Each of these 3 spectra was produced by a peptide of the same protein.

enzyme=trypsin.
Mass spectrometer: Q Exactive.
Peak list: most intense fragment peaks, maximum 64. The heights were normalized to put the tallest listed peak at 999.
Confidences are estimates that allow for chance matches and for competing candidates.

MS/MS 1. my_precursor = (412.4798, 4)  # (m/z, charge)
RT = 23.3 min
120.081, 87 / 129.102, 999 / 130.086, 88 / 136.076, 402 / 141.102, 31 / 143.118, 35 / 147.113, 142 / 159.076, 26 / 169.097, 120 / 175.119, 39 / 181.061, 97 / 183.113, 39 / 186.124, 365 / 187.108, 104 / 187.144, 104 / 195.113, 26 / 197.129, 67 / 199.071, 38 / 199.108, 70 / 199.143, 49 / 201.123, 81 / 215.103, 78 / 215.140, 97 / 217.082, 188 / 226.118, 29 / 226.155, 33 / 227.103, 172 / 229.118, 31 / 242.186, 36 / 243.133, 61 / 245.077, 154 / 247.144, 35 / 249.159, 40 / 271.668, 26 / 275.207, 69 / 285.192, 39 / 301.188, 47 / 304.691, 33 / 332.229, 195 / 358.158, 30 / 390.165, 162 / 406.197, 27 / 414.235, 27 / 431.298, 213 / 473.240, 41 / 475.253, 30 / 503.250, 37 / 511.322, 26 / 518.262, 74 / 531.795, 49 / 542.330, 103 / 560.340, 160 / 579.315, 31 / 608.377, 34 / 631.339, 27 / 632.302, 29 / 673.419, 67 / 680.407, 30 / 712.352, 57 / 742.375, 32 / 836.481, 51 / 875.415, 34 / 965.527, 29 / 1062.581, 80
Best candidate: VDELKPEYLEVGKK
Match confidence: 99%
Lower-ranked matches: nothing close
Ion assignments: 129.102 -> y1-18, 136.076 -> Y immonium, 431.298 -> y4, 332.229 -> y3, 390.165 -> int. PEY, 560.340 -> y5, 147.113 -> y1, 187.108 -> a2, 542.330 -> y5-18, 130.086 -> y1-17, 1062.581 -> y9, 215.103 -> b2, 518.262 -> int. KPEY, 275.207 -> y2, 673.419 -> y6, 836.481 -> y7, 531.795 -> y9^2+, 285.192 -> int. VGK, 503.250 -> int. PEYL, 358.158 -> int. DEL, 965.527 -> y8, 414.235 -> int. EVGK, 406.197 -> int. EYL, 271.668 -> y5-18^2+

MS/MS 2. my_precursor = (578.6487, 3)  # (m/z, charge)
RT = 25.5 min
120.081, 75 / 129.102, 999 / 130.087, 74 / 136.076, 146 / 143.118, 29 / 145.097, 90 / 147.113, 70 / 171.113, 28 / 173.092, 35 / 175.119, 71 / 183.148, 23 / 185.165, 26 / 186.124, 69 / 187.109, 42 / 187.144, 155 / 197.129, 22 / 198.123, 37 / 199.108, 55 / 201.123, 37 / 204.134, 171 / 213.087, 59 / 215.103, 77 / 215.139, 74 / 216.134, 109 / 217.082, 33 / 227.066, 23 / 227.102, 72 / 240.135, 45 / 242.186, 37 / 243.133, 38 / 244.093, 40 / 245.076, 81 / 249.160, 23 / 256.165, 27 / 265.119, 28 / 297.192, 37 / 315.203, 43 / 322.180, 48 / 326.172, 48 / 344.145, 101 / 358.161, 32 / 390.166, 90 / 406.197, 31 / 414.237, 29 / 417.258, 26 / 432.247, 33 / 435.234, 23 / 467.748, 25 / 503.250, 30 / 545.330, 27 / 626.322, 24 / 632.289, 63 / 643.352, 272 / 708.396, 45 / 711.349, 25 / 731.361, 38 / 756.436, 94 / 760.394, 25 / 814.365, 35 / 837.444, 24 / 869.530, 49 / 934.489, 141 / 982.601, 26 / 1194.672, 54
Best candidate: SKVDELKPEYLEVGK
Match confidence: 99%
Lower-ranked matches: nothing close
Ion assignments: 129.102 -> y1-18, 204.134 -> y2, 136.076 -> Y immonium, 934.489 -> y8, 216.134 -> b2, 344.145 -> int. VDE, 390.166 -> int. PEY, 130.087 -> y1-17, 147.113 -> y1, 186.124 -> y2-18, 632.289 -> int. PEYLE, 199.108 -> b2-17, 708.396 -> y6, 315.203 -> b3, 187.109 -> y2-17, 731.361 -> int. PEYLEV, 297.192 -> b3-18, 198.123 -> b2-18, 432.247 -> y4, 358.161 -> int. DEL, 406.197 -> int. EYL, 503.250 -> int. PEYL, 414.237 -> y4-18, 545.330 -> y5, 467.748 -> y8^2+, 837.444 -> y7

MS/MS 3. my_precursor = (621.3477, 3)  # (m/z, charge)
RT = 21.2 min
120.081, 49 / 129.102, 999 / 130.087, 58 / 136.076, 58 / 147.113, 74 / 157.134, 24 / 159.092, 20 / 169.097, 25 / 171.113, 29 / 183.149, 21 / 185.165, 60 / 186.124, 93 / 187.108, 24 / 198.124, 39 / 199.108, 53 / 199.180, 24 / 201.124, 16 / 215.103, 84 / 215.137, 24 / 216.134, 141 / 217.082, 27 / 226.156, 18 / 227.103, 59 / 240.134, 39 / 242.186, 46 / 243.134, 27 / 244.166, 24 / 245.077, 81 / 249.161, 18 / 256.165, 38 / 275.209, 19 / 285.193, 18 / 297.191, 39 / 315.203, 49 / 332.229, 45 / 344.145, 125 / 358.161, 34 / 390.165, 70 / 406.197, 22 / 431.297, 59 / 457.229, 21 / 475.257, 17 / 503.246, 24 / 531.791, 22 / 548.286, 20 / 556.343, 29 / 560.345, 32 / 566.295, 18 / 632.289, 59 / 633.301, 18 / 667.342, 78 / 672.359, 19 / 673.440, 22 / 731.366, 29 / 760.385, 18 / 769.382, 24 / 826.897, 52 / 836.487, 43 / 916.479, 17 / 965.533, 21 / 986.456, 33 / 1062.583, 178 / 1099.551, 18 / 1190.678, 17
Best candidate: SKVDELKPEYLEVGKK
Match confidence: 99%
Lower-ranked matches: nothing close
Ion assignments: 129.102 -> y1-18, 1062.583 -> y9, 216.134 -> b2, 344.145 -> int. VDE, 147.113 -> y1, 390.165 -> int. PEY, 632.289 -> int. PEYLE, 431.297 -> y4, 130.087 -> y1-17, 136.076 -> Y immonium, 199.108 -> b2-17, 315.203 -> b3, 332.229 -> y3, 836.487 -> y7, 198.124 -> b2-18, 297.191 -> b3-18, 358.161 -> int. DEL, 560.345 -> y5, 731.366 -> int. PEYLEV, 503.246 -> int. PEYL, 406.197 -> int. EYL, 531.791 -> y9^2+, 457.229 -> int. VDEL, 965.533 -> y8, 672.359 -> b6, 275.209 -> y2, 285.193 -> int. VGK, 1190.678 -> y10

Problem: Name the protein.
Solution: Guanine nucleotide-binding protein subunit beta-like protein (AA0117_g9252, A0A177DM67, Alternaria alternata).

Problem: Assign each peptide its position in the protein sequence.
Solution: SKVDELKPEYLEVGK (265-279), SKVDELKPEYLEVGKK (265-280), VDELKPEYLEVGKK (267-280).

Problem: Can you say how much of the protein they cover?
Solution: In residues: 16 of 316, or 5%.